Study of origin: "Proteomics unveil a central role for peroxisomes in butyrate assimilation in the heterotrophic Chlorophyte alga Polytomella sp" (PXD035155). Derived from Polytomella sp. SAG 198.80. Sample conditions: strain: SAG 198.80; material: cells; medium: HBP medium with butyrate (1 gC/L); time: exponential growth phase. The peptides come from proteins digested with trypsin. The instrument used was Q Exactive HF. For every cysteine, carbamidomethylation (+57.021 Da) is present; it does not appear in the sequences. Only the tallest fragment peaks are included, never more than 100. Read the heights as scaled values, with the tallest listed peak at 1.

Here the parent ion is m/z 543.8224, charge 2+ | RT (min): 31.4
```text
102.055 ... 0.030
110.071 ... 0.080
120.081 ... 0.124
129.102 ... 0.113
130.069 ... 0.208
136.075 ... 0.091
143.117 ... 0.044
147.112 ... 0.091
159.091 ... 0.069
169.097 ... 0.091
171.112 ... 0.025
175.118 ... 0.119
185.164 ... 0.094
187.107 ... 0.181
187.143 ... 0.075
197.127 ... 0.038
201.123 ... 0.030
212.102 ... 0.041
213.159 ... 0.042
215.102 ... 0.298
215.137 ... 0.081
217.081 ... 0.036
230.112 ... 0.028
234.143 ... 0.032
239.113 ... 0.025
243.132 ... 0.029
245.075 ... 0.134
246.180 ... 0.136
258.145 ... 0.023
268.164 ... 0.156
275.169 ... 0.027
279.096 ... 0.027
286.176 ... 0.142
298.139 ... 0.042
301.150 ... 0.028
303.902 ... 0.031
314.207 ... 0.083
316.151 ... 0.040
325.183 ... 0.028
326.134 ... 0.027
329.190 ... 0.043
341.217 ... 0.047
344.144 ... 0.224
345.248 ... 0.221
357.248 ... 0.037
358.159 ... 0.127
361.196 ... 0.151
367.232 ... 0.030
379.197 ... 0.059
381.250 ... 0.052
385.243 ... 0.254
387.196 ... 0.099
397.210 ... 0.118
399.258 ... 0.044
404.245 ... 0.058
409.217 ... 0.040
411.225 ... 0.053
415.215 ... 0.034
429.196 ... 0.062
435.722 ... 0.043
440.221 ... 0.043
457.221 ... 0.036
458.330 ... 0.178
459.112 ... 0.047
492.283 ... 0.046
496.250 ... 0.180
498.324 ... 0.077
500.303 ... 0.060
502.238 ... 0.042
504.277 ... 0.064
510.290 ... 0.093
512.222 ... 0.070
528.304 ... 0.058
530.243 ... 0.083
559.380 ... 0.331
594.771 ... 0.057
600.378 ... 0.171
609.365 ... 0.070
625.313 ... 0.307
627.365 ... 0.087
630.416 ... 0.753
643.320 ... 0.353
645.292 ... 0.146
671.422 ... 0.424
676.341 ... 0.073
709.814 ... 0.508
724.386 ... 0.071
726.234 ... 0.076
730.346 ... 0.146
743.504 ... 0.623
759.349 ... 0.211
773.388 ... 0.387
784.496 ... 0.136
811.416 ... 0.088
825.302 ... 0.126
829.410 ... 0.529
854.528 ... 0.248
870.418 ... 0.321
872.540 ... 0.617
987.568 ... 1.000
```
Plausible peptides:
1. VDELATLVVK 0.99
PTMs: none
Formula: C49H87N11O16
Precursor error: -2.7 ppm
Matched intensity: 44%
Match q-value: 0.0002
Measured neutral mass: 1085.630 Da
Labelled peaks:
102.055,E immonium
129.102,y1-18
147.112,y1
187.107,a2
215.102,b2
246.180,y2
268.164,int LAT-18
286.176,int LAT
314.207,int TLV
316.151,a3
326.134,b3-18
344.144,b3
345.248,y3
358.159,int DEL
385.243,int ATLV
399.258,int LATL
415.215,int ELAT
429.196,int DELA
458.330,y4
559.380,y5
630.416,y6
724.386,b7-18
743.504,y7
854.528,y8-18
872.540,y8
987.568,y9